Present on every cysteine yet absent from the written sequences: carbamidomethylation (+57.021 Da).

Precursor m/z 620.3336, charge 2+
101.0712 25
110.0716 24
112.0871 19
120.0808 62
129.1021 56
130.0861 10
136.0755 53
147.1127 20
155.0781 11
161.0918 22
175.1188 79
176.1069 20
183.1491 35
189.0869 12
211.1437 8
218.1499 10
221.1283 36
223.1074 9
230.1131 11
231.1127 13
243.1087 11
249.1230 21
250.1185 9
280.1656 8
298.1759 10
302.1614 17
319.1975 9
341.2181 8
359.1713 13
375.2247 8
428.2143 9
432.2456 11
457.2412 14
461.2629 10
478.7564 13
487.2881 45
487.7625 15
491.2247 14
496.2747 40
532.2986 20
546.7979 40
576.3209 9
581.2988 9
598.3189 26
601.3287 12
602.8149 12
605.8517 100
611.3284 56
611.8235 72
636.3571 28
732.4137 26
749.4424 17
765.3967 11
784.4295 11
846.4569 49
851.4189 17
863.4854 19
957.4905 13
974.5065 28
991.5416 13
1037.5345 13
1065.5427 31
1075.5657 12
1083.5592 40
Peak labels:
  101.0712 imm Q
  112.0871 imm R-NH3
  120.0808 imm F
  175.1188 y1
  221.1283 a2
  230.1131 int. TQ
  231.1127 b2-H2O
  243.1087 int. QN
  249.1230 b2
  359.1713 b3-H2O
  375.2247 y6^2
  432.2456 y7^2
  457.2412 int. TQNL
  461.2629 y3-NH3
  487.7625 y8-NH3^2
  491.2247 b4
  496.2747 y8^2
  532.2986 y4-NH3
  546.7979 y9^2
  611.3284 prec-H2O^2
  611.8235 prec-NH3^2
  636.3571 y5
  732.4137 y6-NH3
  749.4424 y6
  846.4569 y7-NH3
  863.4854 y7
  991.5416 y8
  1065.5427 b9
  1075.5657 y9-NH3
Leading candidate: FTQNLSAFRR
Match confidence: 99%
Mods: none
Elemental formula: C55H86N18O15
Calculated monoisotopic mass: 1238.6520 Da
Share of listed intensity explained: 52%
Cleavages seen: 6 of 9
Protein match: Exportin-7 (XPO7, Q9UIA9)
Location: 1058-1067
Taxon: Homo sapiens
Precursor neutral mass: 1238.653 Da
Residues whose order the peaks leave open: S6-R9

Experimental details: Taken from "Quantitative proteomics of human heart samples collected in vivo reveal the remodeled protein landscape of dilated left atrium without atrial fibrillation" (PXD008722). Sample from Homo sapiens. Proteins were digested with trypsin. MS2 spectra: HCD, acquired on Q Exactive.